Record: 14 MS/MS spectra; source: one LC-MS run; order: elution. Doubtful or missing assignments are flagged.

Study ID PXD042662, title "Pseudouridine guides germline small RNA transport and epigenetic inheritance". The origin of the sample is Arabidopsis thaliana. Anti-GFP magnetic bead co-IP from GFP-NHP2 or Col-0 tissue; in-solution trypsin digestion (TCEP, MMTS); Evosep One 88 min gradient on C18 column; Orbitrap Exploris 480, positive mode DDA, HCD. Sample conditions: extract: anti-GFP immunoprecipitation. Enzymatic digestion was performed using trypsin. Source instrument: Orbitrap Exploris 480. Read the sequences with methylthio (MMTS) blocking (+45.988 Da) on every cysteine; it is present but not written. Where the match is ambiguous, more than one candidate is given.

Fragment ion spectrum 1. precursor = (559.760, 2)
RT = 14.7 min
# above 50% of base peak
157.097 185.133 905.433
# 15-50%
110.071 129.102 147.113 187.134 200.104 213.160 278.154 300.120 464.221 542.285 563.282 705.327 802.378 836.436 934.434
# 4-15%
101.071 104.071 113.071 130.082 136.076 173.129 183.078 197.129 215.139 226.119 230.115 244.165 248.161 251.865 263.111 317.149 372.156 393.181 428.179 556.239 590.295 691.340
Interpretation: (+26)-SADQQVADMK (prob. 90%)
Measured neutral mass: 1117.505 Da
Order not shown by the fragments: S1-A2
Identified fragments: 101.071: immonium Q, 129.102: y1-H2O, 147.113: y1, 157.097: a2, 278.154: y2, 300.120: b3, 393.181: y3, 428.179: b4, 464.221: y4, 556.239: b5, 563.282: y5, 691.340: y6, 802.378: y7-NH3, 934.434: y8

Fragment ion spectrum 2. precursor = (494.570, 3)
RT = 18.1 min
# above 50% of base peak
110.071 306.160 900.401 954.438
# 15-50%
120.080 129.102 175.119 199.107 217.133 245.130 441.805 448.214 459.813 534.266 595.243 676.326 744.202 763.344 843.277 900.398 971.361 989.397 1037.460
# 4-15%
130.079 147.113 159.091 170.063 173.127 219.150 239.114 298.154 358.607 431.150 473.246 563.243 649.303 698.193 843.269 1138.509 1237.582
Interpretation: PFVTHHNDLDMR (prob. 99%)
Measured neutral mass: 1480.688 Da
Order not shown by the fragments: P1-F2, L9-D10
Identified fragments: 110.071: immonium H, 120.080: immonium F, 175.119: y1, 217.133: a2, 239.114: internal TH, 245.130: b2, 306.160: y2, 534.266: y4, 649.303: y5, 763.344: y6, 900.398: y7, 1037.460: y8, 1138.509: y9, 1237.582: y10

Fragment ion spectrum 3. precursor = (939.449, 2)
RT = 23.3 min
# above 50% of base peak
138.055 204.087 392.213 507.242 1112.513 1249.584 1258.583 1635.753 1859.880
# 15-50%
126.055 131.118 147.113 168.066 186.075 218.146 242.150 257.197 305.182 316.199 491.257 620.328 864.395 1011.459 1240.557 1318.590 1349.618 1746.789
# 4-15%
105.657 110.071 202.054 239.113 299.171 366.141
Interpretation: IQGQTTHTFEDLN(deam)SSAK (prob. 99%)
Measured neutral mass: 1876.883 Da
Order not shown by the fragments: I1-Q2, Q4-T6, E10-D11, S15-A16
Identified fragments: 110.071: immonium H, 147.113: y1, 239.113: internal TH, 242.150: b2, 299.171: b3, 305.182: y3, 392.213: y4, 507.242: y5, 620.328: y6, 864.395: y8, 1011.459: y9, 1112.513: y10, 1240.557: b11-H2O, 1249.584: y11, 1258.583: b11, 1746.789: y16-H2O

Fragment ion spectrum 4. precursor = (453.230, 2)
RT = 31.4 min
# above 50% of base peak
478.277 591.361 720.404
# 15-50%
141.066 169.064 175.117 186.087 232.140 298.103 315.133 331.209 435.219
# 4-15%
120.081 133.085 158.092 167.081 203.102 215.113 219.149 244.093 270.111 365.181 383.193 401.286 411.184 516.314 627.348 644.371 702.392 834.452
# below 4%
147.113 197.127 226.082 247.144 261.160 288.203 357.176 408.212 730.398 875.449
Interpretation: EMQDLIR picked at isotope +1 (prob. 90%)
Measured neutral mass: 904.445 Da (M+1 peak)
Order not shown by the fragments: E1-M2
Identified fragments: 158.092: y1-NH3, 175.117: y1, 288.203: y2, 401.286: y3, 516.314: y4, 627.348: y5-NH3, 644.371: y5

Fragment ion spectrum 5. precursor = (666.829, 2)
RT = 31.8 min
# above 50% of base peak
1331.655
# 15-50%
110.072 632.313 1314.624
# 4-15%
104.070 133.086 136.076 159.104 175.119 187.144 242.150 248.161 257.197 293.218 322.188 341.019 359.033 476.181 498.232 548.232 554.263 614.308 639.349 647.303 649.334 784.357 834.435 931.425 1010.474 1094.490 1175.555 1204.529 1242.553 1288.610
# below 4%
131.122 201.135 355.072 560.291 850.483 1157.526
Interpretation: RPEDFVHEFR picked at isotope +1 (prob. 60%)
Measured neutral mass: 1331.643 Da (M+1 peak)
Identified fragments: 110.072: immonium H, 175.119: y1, 322.188: y2, 498.232: b4, 834.435: y6, 1010.474: b8, 1157.526: b9, 1175.555: y9, 1331.655: prec

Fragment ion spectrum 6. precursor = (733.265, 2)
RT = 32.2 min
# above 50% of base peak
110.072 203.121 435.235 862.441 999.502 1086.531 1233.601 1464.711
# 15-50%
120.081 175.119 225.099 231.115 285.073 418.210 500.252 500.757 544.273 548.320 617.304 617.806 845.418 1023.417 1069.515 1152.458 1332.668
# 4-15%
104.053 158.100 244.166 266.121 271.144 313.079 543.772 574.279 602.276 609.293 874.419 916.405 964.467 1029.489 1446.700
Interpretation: CYECGETGHFAR picked at isotope +1 (prob. 75%)
Measured neutral mass: 1464.515 Da (M+1 peak)
Identified fragments: 110.072: immonium H, 120.081: immonium F, 175.119: y1, 285.073: a2, 874.419: y8, 1023.417: y9, 1152.458: y10

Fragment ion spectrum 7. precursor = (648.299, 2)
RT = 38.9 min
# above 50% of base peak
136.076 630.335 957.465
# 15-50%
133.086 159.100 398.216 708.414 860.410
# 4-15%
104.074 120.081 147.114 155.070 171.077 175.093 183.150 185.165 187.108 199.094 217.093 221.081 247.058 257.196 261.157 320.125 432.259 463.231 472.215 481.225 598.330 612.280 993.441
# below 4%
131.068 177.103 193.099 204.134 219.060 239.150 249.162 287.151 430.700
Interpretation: SSYPCLSLHGGK picked at isotope +1 (prob. 99%)
Measured neutral mass: 1294.583 Da (M+1 peak)
Order not shown by the fragments: S1-Y3, C5-L6, S7-L8
Identified fragments: 136.076: immonium Y, 147.114: y1, 187.108: y2-NH3, 204.134: y2, 219.060: internal PC-CO, 247.058: internal PC, 261.157: y3, 320.125: b3-H2O, 398.216: y4, 598.330: y6, 860.410: y8, 957.465: y9

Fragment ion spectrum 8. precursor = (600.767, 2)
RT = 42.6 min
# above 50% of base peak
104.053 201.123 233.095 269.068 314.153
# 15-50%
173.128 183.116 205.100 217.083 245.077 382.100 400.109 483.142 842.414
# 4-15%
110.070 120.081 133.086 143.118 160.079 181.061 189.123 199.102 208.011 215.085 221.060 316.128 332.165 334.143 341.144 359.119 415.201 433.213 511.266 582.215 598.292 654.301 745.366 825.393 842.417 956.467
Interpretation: DENPFSHGQGL (prob. 90%)
Measured neutral mass: 1199.519 Da
Cleavage: one end was not made by the enzyme
Order not shown by the fragments: D1-E2, H7-Q9, G10-L11
Identified fragments: 110.070: immonium H, 120.081: immonium F, 189.123: y2, 217.083: a2, 245.077: b2, 359.119: b3, 511.266: y5, 598.292: y6, 745.366: y7, 825.393: y8-NH3, 842.417: y8, 956.467: y9

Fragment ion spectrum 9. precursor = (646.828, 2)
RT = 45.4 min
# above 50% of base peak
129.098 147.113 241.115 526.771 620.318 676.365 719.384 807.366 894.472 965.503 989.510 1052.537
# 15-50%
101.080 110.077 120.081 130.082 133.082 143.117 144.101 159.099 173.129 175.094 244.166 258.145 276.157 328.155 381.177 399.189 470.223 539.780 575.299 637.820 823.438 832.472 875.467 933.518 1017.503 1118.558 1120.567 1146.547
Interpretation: (+26)-DVSAFIMNLEK (prob. 85%)
Measured neutral mass: 1291.641 Da
Order not shown by the fragments: D1-V2, F5-L9
Identified fragments: 120.081: immonium F, 147.113: y1, 241.115: b2, 258.145: y2-H2O, 276.157: y2, 328.155: b3, 381.177: b4-H2O, 399.189: b4, 526.771: y9++, 637.820: prec-H2O++, 894.472: y7, 965.503: y8, 989.510: a9, 1017.503: b9, 1052.537: y9, 1118.558: a10, 1146.547: b10

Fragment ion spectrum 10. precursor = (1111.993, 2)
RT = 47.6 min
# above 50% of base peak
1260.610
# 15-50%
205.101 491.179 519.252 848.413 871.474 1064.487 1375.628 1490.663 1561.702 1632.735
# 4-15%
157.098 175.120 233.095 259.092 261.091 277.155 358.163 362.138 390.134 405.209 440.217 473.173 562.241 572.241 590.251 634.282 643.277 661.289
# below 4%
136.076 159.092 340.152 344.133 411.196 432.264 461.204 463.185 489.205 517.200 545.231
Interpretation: TMEEVAADDPVSETIDNTER picked at isotope +1 (prob. 99%)
Measured neutral mass: 2221.971 Da (M+1 peak)
Order not shown by the fragments: T1-M2, P10-V11, S12-E13, T14-I15, T18-E19
Identified fragments: 175.120: y1, 205.101: a2, 233.095: b2, 259.092: internal EE, 261.091: internal ME, 340.152: internal EEV-H2O, 344.133: b3-H2O, 358.163: internal EEV, 362.138: b3, 390.134: internal MEE, 405.209: y3, 463.185: a4, 473.173: b4-H2O, 489.205: internal MEEV, 491.179: b4, 519.252: y4, 572.241: b5-H2O, 590.251: b5, 634.282: y5, 643.277: b6-H2O, 661.289: b6, 848.413: y7, 1064.487: y9, 1260.610: y11, 1375.628: y12, 1490.663: y13, 1561.702: y14, 1632.735: y15

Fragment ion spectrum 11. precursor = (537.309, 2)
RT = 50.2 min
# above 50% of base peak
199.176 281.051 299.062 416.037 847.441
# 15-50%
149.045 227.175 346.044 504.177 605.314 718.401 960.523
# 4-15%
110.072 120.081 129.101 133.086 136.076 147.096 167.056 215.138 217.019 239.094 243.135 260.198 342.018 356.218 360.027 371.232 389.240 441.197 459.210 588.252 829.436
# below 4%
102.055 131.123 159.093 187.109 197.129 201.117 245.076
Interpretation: ILEITDELK (prob. 99%)
Measured neutral mass: 1072.603 Da
Cleavage: one end was not made by the enzyme
Order not shown by the fragments: T5-D6, L8-K9
Identified fragments: 102.055: immonium E, 129.101: y1-H2O, 227.175: b2, 260.198: y2, 356.218: b3, 371.232: y3-H2O, 389.240: y3, 459.210: internal EITD, 605.314: y5, 718.401: y6, 829.436: y7-H2O, 847.441: y7, 960.523: y8

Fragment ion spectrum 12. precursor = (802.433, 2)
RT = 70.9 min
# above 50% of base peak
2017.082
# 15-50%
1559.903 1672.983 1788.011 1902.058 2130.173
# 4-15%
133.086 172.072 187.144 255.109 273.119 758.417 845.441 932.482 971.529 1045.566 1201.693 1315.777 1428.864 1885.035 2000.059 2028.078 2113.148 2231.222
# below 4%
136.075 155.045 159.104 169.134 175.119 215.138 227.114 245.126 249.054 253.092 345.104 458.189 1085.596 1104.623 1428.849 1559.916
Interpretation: FPVVDLSKLNGEER picked at isotope +1 (prob. 60%)
Measured neutral mass: 1602.851 Da (M+1 peak)
Identified fragments: 175.119: y1, 227.114: b2-H2O, 245.126: b2, 758.417: b7, 845.441: y7, 932.482: y8, 1045.566: y9

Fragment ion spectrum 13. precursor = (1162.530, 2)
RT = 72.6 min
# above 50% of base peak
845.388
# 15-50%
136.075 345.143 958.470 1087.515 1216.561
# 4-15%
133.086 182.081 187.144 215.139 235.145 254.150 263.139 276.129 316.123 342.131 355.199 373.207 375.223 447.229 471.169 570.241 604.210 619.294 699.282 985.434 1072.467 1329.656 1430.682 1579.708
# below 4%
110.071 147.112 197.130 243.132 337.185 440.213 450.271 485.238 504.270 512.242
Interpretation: GTITLEECTIEEIPEDEVEK picked at isotope +1 (prob. 99%)
Measured neutral mass: 2323.045 Da (M+1 peak)
Order not shown by the fragments: G1-T4, L5-E7, P14-E15, V18-E19
Identified fragments: 147.112: y1, 187.144: internal TI-CO, 197.130: internal TI-H2O, 215.139: internal TI, 243.132: internal LE, 254.150: b3-H2O, 342.131: internal PED, 355.199: b4-H2O, 373.207: b4, 375.223: y3, 471.169: internal PEDE, 504.270: y4, 570.241: internal PEDEV, 619.294: y5, 699.282: internal PEDEVE, 845.388: y7, 958.470: y8, 1087.515: y9, 1216.561: y10, 1329.656: y11, 1430.682: y12, 1579.708: y13

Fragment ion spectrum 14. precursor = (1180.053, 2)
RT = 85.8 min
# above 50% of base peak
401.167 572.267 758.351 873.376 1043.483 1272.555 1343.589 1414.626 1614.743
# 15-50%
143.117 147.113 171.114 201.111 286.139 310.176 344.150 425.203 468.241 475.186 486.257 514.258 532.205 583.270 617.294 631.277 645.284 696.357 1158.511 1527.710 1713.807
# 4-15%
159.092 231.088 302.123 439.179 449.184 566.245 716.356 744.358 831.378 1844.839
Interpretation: GIDDIMVSLAANDGIDWFDYK picked at isotope +1 (prob. 99%)
Measured neutral mass: 2358.091 Da (M+1 peak)
Order not shown by the fragments: G1-I2, G14-I15
Identified fragments: 143.117: a2, 147.113: y1, 159.092: immonium W, 171.114: b2, 286.139: b3, 310.176: y2, 401.167: b4, 425.203: y3, 449.184: internal DWF, 475.186: internal DDIM, 572.267: y4, 617.294: a6, 645.284: b6, 744.358: b7, 758.351: y5, 873.376: y6, 1043.483: y8, 1158.511: y9, 1272.555: y10, 1343.589: y11, 1414.626: y12, 1527.710: y13, 1614.743: y14, 1713.807: y15, 1844.839: y16